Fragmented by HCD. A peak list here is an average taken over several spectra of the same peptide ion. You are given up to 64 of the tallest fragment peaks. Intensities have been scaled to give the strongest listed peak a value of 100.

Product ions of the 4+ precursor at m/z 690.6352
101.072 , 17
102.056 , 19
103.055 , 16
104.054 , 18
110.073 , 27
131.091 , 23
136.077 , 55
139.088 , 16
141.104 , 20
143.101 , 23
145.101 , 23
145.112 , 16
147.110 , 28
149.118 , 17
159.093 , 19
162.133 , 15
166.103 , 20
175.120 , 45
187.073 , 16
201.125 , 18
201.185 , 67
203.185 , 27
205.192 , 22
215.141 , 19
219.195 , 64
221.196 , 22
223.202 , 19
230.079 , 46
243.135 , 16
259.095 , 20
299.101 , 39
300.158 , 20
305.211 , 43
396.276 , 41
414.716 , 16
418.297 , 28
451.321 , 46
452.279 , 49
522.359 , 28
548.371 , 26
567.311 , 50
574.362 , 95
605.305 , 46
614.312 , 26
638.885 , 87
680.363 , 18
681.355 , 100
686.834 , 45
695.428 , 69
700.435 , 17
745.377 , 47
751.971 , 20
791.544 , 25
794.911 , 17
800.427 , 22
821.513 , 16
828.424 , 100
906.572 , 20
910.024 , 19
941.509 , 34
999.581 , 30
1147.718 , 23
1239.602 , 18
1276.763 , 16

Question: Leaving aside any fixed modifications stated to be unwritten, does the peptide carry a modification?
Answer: Yes, an iTRAQ 8-plex tag on the N-terminus, deamidation on N2 and an iTRAQ 8-plex tag on K18.

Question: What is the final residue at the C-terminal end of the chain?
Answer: R = arginine.

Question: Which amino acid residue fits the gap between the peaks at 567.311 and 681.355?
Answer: It works out to 114.044, which fits asparagine (N) (residue mass 114.043).

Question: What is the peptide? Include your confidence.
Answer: (+304.21)-FN(+0.98)NFINDSLLEGAIDALK(+304.21)R [95%]

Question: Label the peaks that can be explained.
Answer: 102.056 [imm(E)]; 175.120 [y1]; 300.158 [int LEG]; 305.211 [whole tag]; 396.276 [y4^2]; 452.279 [b1]; 567.311 [b2]; 574.362 [y8^2]; 638.885 [y9^2]; 681.355 [b3]; 695.428 [y10^2]; 751.971 [y11^2]; 791.544 [y4]; 800.427 [a4]; 828.424 [b4]; 906.572 [y5]; 910.024 [y14^2]; 941.509 [b5]; 1147.718 [y8]; 1239.602 [b8-18]; 1276.763 [y9]

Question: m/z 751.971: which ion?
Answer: At m/z 751.971: y11^2, corresponding to the last 11 residues (LLEGAIDALKR), charge 2+.

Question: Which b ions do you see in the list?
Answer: b1, b2, b3, b4 and b5.